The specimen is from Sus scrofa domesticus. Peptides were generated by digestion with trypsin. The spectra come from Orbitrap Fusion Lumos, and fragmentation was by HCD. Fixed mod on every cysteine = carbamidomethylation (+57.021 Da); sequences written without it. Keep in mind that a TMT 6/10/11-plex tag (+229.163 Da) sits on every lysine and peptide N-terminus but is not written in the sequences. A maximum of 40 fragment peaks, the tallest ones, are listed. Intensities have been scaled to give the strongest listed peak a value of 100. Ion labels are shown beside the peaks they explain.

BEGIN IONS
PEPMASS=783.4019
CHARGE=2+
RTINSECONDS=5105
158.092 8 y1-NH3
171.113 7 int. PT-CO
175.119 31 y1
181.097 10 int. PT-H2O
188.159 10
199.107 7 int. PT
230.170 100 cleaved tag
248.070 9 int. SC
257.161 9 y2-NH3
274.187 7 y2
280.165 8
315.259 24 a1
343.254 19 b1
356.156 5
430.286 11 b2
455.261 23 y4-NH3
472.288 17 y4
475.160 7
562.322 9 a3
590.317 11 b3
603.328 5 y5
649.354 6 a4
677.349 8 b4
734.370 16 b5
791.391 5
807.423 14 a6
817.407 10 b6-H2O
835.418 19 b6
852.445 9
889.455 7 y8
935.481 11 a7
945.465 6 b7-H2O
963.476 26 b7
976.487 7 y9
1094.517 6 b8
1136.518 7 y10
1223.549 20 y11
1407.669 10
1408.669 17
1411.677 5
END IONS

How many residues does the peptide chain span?
Residues: 12.

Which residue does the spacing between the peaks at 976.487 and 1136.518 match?
Subtraction gives 160.031, which matches the residue mass of cysteine (C) with carbamidomethylation (160.031).

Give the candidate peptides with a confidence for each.
ISCSGTQMPTVR (confidence 0.99)

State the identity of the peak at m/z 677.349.
m/z 677.349 is due to b4, that is, the first 4 residues (ISCS), charge 1+.

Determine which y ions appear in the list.
y1, y2, y4, y5, y8, y9, y10 and y11.

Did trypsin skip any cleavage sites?
It has none.

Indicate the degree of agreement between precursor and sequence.
The m/z calculates to 783.4025, so the error is -0.8 ppm.